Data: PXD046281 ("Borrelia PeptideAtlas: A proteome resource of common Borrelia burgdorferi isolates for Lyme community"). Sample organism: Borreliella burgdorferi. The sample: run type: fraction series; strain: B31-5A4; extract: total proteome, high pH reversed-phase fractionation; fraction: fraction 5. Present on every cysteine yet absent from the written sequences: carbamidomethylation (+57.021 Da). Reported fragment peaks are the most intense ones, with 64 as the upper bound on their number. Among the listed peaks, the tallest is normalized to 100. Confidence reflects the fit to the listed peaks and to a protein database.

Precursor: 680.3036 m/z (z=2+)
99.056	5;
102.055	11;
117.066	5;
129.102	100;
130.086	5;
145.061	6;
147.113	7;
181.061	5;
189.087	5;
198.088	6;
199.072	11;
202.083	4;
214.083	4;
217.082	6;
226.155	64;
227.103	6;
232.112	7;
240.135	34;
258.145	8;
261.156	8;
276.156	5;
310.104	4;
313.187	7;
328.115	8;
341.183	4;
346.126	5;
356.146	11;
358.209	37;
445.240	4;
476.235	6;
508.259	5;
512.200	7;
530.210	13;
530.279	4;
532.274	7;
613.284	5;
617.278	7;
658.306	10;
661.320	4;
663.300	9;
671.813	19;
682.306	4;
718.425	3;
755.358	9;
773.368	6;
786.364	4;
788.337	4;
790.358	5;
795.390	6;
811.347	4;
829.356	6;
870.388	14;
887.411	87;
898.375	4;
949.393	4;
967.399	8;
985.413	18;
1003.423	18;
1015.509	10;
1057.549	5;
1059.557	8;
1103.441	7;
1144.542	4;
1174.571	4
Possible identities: unknown
Observed mass: 1358.593 Da